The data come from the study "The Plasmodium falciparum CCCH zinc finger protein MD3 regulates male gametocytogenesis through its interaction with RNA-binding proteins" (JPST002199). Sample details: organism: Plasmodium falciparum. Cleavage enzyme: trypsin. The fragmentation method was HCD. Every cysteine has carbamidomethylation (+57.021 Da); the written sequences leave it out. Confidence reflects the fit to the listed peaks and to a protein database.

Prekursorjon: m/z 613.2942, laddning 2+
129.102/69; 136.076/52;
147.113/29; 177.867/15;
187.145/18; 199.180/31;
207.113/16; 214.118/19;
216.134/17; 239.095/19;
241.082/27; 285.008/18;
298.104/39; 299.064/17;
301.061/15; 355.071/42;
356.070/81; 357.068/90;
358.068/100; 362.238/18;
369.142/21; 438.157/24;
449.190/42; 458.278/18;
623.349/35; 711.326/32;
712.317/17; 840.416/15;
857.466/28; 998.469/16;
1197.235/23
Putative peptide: [Gln->pyro-Glu]-QEGASFFNSKK
Confidence: 99%
Other candidates: none in contention
Modifications: cyclisation to pyroglutamate on the N-terminus
Molecular formula: C55H80N14O18
Precursor mass error: -3.0 ppm
Bonds covered: 6 of 10
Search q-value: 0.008
Order taken from the database: Q1-E2, S5-F6, F7-N8, S9-K10
Assigned peaks: [(147.113, "y1"), (362.238, "y3"), (623.349, "y5"), (857.466, "y7"), (241.082, "b2"), (298.104, "b3"), (369.142, "b4"), (129.102, "y1-H2O"), (458.278, "y4-H2O"), (840.416, "y7-NH3"), (438.157, "b5-H2O")]